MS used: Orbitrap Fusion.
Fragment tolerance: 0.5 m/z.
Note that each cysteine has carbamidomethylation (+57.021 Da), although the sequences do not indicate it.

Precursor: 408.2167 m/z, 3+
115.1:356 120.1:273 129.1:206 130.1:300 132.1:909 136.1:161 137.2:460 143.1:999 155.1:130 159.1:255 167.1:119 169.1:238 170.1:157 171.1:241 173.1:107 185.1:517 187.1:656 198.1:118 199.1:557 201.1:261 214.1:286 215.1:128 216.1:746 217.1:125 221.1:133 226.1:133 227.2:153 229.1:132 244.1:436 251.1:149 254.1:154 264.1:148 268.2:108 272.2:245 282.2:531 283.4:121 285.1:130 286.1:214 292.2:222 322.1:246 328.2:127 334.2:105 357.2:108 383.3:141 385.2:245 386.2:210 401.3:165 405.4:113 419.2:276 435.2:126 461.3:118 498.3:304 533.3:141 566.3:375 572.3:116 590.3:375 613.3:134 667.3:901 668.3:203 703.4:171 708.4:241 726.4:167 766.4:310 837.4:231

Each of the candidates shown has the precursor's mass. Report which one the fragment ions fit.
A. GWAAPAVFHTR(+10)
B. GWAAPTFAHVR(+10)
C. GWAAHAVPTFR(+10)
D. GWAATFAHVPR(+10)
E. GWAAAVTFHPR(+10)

The answer is E, GWAAAVTFHPR(+10).

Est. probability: 99%
Fragment assignments: F immonium 120.1, W immonium 159.1, y1-H2O 167.1, y1 185.1, a2 216.1, b5 2+ 229.1, b2 244.1, y2 282.2, y5 2+ 334.2, y3-H2O 401.3, y3 419.2, y4 566.3, y5 667.3, y5 13C 668.3, y6 766.4, y7 837.4